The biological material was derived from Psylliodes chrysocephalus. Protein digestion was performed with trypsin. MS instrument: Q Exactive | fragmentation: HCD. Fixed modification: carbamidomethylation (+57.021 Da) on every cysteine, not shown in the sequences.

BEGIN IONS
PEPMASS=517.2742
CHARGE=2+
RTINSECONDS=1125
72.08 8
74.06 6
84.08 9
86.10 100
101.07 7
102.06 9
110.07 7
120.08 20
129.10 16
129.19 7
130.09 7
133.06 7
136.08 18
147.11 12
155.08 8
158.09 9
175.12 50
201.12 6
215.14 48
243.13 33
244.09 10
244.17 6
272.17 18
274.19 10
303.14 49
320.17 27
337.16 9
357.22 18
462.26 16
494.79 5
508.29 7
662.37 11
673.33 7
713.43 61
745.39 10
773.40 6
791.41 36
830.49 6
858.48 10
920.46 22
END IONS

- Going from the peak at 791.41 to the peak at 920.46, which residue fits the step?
  It works out to 129.05, which fits glutamate (E) (residue mass 129.04).

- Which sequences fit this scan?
  IEETVSVEK [0.99]

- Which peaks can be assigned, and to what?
  72.08  imm. V
74.06  imm. T
84.08  imm. K-NH3
86.10  imm. L/I
102.06  imm. E
129.10  y1-H2O
130.09  y1-NH3
147.11  y1
201.12  internal TV
215.14  a2
243.13  b2
357.22  y3-H2O
462.26  y4
662.37  y6
773.40  y7-H2O
791.41  y7
920.46  y8

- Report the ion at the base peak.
  The annotation at m/z 86.10 is imm. L/I, which stands for the immonium ion of leucine or isoleucine.